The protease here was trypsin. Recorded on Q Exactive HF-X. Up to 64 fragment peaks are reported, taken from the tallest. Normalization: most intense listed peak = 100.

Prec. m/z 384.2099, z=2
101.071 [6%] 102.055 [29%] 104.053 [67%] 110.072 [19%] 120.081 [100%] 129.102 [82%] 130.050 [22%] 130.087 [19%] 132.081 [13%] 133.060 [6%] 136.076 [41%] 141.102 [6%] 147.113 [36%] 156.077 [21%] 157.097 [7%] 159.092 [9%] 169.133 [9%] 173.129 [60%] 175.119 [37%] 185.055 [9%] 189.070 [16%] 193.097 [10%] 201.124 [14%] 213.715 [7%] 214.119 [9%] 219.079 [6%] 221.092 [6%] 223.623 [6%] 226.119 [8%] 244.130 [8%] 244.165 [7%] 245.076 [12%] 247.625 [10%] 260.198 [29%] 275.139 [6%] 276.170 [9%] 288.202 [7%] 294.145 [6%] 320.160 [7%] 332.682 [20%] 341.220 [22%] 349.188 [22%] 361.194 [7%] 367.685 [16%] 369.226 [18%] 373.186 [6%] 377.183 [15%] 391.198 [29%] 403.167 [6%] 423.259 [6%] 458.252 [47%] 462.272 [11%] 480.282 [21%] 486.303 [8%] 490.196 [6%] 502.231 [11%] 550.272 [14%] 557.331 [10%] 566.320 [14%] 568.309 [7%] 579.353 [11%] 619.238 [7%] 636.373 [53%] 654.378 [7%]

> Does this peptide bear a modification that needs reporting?
Negative.

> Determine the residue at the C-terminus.
K (lysine).

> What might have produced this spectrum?
MGVGYIK (99%)

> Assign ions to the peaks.
147.113	y1
260.198	y2
423.259	y3
480.282	y4
579.353	y5
636.373	y6
189.070	b2
129.102	y1-H2O
130.087	y1-NH3
462.272	y4-H2O
214.119	internal GVG
320.160	internal VGY
377.183	internal GVGY
104.053	immonium M
136.076	immonium Y

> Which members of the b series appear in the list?
b2.

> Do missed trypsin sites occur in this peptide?
None present.

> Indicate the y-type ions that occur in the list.
y1, y2, y3, y4, y5 and y6.